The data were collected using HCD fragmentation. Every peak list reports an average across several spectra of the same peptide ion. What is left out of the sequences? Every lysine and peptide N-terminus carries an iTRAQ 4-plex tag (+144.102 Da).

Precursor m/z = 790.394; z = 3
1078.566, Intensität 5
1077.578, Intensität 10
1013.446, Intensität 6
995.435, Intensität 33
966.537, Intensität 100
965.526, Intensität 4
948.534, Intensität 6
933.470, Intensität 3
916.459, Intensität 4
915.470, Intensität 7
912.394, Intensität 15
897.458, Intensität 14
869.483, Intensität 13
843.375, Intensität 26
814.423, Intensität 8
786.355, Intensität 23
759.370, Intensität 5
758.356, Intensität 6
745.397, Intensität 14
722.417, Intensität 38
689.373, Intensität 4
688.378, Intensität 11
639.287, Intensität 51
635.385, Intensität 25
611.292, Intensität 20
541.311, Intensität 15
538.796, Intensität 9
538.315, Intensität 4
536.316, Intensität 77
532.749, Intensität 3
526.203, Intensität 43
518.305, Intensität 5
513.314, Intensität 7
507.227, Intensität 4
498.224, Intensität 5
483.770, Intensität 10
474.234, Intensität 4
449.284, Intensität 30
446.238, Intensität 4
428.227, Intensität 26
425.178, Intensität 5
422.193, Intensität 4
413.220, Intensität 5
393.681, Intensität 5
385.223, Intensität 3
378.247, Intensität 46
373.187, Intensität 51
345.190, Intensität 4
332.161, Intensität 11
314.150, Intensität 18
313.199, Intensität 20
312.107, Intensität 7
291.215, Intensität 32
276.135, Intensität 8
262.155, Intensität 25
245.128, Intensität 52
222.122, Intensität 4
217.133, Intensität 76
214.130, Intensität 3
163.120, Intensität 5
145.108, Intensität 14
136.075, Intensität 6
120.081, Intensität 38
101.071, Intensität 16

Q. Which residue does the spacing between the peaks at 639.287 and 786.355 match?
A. Delta = 147.068; match: phenylalanine (F) (residue mass 147.068).

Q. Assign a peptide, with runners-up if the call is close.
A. S[+79.9663]VDIFGSTPFQPFSVSASK (prob. 0.99)

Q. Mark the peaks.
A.
imm. Q: 101.071
imm. F: 120.081
whole tag: 145.108
int PF-CO: 217.133
int PF: 245.128
int FQ: 276.135
y1: 291.215
b1: 312.107
b2-H3PO4: 313.199
int PFS-H2O: 314.150
int PFS: 332.161
int PFQ: 373.187
y2: 378.247
b3-H3PO4: 428.227
y3: 449.284
int TPFQ: 474.234
y8^2: 483.770
y4-H2O: 518.305
b3: 526.203
y4: 536.316
y9-H2O^2: 538.796
b4-H3PO4: 541.311
a4: 611.292
y5: 635.385
b4: 639.287
b5-H3PO4: 688.378
b5-H3PO4 isotope: 689.373
y6: 722.417
b6-H3PO4: 745.397
a5: 758.356
a5 isotope: 759.370
b5: 786.355
b6: 843.375
y7: 869.483
b7-H2O: 912.394
y8-H2O: 948.534
y8: 966.537
b8-H2O: 1013.446
y9-NH3: 1077.578
y9-NH3 isotope: 1078.566

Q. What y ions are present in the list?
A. y1, y2, y3, y4, y5, y6, y7 and y8.

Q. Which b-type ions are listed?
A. b1, b3, b4, b5 and b6.

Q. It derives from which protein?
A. BMP-2-inducible protein kinase (Bmp2k, Q91Z96), residues 908 to 926.

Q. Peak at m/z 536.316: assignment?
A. The ion at m/z 536.316 is y4, corresponding to the last 4 residues (SASK), charge 1+.